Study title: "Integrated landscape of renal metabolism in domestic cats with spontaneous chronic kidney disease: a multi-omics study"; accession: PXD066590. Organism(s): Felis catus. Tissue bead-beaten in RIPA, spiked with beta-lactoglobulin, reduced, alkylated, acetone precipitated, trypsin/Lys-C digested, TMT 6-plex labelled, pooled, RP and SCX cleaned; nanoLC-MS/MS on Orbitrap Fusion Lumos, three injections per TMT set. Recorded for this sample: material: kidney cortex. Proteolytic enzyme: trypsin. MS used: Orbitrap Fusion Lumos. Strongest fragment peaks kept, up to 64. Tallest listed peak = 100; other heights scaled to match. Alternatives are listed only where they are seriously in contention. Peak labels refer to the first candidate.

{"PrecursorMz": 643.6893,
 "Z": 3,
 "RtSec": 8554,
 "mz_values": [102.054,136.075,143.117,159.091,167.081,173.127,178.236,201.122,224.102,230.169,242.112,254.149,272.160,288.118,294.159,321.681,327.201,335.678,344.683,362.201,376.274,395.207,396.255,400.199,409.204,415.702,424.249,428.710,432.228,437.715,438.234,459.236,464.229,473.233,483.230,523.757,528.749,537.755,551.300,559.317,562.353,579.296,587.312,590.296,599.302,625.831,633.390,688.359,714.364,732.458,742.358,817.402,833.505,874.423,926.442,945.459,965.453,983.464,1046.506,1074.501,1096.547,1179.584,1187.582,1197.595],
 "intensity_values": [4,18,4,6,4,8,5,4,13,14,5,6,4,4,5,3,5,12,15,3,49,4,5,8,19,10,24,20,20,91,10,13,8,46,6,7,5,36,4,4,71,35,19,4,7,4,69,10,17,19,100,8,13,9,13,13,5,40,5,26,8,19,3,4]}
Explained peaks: 376.27 [y1], 562.35 [y2], 633.39 [y3], 732.46 [y4], 833.51 [y5], 432.23 [b2], 579.30 [b3], 742.36 [b4], 926.44 [b6], 983.46 [b7], 1096.55 [b8], 1197.60 [b9], 965.45 [b7-18], 1179.58 [b9-18], 551.30 [a3], 714.36 [a4], 173.13 [internal TV-28], 201.12 [internal TV], 224.10 [internal PSG-18], 242.11 [internal PSG], 254.15 [internal GLT-18], 272.16 [internal GLT], 136.08 [Imm-Y], 159.09 [Imm-W], 230.17 [intact tag]
Best hit: (tmt)-SDFYPSGLTVAWK(tmt) 99%
Modified residues: a TMT 6/10/11-plex tag on the N-terminus and a TMT 6/10/11-plex tag on K13
Theoretical neutral mass: 1928.0449 Da
Matched intensity: 54%
Bond coverage: 10 of 12
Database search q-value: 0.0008
Order taken from the database: S1-D2, P5-S6